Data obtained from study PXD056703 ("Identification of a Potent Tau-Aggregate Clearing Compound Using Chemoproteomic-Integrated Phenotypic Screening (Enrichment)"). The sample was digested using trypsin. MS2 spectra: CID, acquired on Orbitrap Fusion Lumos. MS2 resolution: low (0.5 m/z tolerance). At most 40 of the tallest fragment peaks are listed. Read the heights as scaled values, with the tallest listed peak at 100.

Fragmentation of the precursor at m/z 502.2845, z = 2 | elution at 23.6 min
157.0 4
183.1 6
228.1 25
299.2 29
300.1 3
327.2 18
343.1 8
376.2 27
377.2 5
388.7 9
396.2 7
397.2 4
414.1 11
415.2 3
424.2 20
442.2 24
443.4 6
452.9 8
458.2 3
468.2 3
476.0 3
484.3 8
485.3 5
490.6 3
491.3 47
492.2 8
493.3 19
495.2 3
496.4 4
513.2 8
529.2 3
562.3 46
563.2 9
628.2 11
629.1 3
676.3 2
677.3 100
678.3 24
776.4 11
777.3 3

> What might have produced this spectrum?
VGAVDADK(tmt) (prob. 99%)

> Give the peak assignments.
157.0: b(2), 228.1: b(3), 299.2: a(4), 327.2: b(4), 376.2: y(1), 377.2: y(1) M+1, 388.7: y(5)^2, 424.2: y(6)^2 or b(5)-H2O, 442.2: b(5), 443.4: b(5) M+1, 452.9: y(7)^2, 491.3: y(2), 492.2: y(2) M+1, 493.3: precursor-H2O^2, 495.2: b(6)-H2O, 513.2: b(6), 562.3: y(3), 563.2: y(3) M+1, 628.2: b(7), 629.1: b(7) M+1, 677.3: y(4), 678.3: y(4) M+1, 776.4: y(5), 777.3: y(5) M+1